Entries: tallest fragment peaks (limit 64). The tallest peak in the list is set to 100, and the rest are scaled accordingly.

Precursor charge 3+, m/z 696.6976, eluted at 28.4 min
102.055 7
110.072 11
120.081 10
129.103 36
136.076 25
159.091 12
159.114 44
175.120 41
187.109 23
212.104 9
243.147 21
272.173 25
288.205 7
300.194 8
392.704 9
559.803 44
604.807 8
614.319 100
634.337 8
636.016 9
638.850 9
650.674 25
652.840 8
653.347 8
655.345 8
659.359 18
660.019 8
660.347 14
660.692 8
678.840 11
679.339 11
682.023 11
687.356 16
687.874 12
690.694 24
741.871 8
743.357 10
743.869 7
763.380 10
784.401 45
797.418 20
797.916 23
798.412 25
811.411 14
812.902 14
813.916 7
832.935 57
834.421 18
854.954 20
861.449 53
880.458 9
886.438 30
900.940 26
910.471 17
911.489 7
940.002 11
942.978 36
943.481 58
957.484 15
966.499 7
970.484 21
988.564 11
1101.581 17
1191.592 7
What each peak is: -
Peptide call: unknown

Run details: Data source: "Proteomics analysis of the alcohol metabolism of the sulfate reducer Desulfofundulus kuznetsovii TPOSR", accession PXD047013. Origin (species): Desulfofundulus sp. TPOSR. The sample: strain: TPOSR (DSM 110707); genome: GCF_011393055.1; material: cells; treatment: lactate (20 mM) as electron donor; time: mid-exponential phase. The protein sample was treated with trypsin for digestion. Acquired on Orbitrap Exploris 480 with HCD.